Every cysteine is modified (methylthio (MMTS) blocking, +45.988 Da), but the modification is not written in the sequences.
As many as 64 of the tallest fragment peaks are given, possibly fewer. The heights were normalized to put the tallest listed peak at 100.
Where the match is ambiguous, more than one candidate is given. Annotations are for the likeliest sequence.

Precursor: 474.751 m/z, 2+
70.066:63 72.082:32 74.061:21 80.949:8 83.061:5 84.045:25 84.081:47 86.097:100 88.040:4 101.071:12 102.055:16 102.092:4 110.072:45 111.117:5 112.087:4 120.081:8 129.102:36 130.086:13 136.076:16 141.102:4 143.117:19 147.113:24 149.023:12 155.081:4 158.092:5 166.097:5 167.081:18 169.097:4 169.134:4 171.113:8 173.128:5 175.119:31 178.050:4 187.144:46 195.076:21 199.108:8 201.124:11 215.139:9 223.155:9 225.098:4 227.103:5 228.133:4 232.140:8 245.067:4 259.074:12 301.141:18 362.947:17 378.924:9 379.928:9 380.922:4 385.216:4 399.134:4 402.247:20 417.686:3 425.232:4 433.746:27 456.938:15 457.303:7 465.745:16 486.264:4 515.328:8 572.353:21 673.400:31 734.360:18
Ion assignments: 175.119 (y1), 402.247 (y3), 515.328 (y4), 572.353 (y5), 673.400 (y6), 158.092 (y1-NH3), 385.216 (y3-NH3), 259.074 (b2-NH3), 101.071 (a1), 465.745 (precursor-H2O²⁺), 74.061 (T immonium), 84.045 (Q-NH3 immonium), 86.097 (L/I immonium), 112.087 (R-NH3 immonium)
Leading candidate: QM[Oxidation]TGINLR
Assignment confidence: high, 99%
Modified residues: oxidation on M2 | Elemental formula: C38H69N13O13S | Monoisotopic mass: 947.4859 Da | Bonds covered: 5 of 7 | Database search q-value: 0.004 | Source protein: BTB/POZ domain-containing protein KCTD9 (KCTD9, Q7L273) | Observed mass: 947.487 Da | Order not fixed by the main ion series: Q1-M2, N6-L7

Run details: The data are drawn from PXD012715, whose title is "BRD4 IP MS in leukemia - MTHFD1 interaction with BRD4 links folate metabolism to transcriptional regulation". The sample derives from Homo sapiens. Recorded for this sample: material: nuclear extract of leukemia cells; extract: BRD4 immunopurification, on-bead digest. Protease used: trypsin. Acquisition details: instrument Q Exactive, fragmentation HCD.